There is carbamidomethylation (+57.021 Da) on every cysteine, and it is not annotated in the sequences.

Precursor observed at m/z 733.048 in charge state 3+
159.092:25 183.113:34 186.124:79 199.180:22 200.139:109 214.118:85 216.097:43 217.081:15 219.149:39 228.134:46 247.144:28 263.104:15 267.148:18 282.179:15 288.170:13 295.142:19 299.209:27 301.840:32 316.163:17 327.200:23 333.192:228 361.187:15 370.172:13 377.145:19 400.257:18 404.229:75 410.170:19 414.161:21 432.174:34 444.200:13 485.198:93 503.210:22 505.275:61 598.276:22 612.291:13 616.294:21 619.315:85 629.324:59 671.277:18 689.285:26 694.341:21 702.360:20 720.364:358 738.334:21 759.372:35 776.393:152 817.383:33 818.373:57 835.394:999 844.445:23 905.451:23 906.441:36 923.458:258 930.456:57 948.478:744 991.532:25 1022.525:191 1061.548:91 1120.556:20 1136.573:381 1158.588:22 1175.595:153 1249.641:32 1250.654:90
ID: GKLTNDFFVNLLDTNTAWK
Certainty: 0.99
Bonds covered: 15 of 18
Protein: Catalase-peroxidase (katG, A0A8S8ZXI8)
Residues: 615-633
Cleavage: one end was not made by the enzyme
Residues the ladder does not order: G1-K2, N5-D6, W18-K19
Explained peaks:
- y7, 835.394
- y8, 948.478
- b10, 1136.573
- y6, 720.364
- b8, 923.458
- y2, 333.192
- b9, 1022.525
- y10, 1175.595
- b7, 776.393
- int. NL-CO, 200.139
- y9, 1061.548
- y5, 619.315
- int. VN, 214.118
- b2, 186.124
- y3, 404.229
- y4, 505.275
- b6, 629.324
- y8-H2O, 930.456
- y7-NH3, 818.373
- int. NL, 228.134
- int. TN, 216.097
- int. FV-CO, 219.149
- b8-NH3, 906.441
- b7-NH3, 759.372
- int. DTNT, 432.174
- y7-H2O, 817.383
- b11, 1249.641
- int. FV, 247.144
- b3, 299.209
- imm. W, 159.092
- b8-H2O, 905.451
- int. VNL, 327.200
- y10-NH3, 1158.588
- y6-H2O, 702.360
- int. FF, 295.142
- int. DFF, 410.170
- int. NDF, 377.145
- b4, 400.257
- int. FF-CO, 267.148
- y2-NH3, 316.163
- int. FVN, 361.187
- b3-NH3, 282.179
- int. DF, 263.104
- int. DT, 217.081
- b6-NH3, 612.291

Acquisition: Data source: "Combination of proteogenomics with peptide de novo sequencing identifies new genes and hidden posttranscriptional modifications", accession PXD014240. Origin (species): Sordaria macrospora. Recorded for this sample: strain: R19027 (wild type); genotype: wild type; genome: PRJNA391581; material: mycelium; time: 7 days; medium: BMM liquid medium; method: trypsin digestion, pH 8. Proteolysis: trypsin.